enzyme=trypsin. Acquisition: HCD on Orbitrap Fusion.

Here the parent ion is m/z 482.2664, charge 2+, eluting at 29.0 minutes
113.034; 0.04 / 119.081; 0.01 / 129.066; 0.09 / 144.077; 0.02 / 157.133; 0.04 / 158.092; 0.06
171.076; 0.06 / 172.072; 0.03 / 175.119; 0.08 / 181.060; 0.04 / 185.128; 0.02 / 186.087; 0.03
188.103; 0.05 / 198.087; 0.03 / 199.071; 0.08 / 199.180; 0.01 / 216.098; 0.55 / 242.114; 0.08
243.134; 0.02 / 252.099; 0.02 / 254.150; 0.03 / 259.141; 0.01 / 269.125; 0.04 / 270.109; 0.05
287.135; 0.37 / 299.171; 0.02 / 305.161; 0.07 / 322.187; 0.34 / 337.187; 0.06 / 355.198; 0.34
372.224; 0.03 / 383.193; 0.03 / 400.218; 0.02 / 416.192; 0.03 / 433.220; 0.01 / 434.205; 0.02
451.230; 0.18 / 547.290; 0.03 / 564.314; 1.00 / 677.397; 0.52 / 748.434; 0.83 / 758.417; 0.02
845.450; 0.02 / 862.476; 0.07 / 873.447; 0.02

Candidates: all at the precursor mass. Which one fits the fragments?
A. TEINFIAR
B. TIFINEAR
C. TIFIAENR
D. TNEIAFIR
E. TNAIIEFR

The answer is TNAIIEFR, option E. Matched b and y ions: 2 for A, 2 for B, 2 for C, 4 for D and 10 for E.

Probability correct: 99%
Peak assignments:
y1 175.119
y2 322.187
y3 451.230
y4 564.314
y5 677.397
y6 748.434
y7 862.476
b2 216.098
b3 287.135
b4 400.218
y1-NH3 158.092
y2-NH3 305.161
y3-H2O 433.220
y3-NH3 434.205
y4-NH3 547.290
y7-NH3 845.450
b2-H2O 198.087
b2-NH3 199.071
b3-H2O 269.125
b3-NH3 270.109
b4-NH3 383.193
a2 188.103
a3 259.141
a4 372.224
internal-AI-CO 157.133
internal-AI 185.128
internal-NA 186.087
internal-IE 243.134
internal-NAI 299.171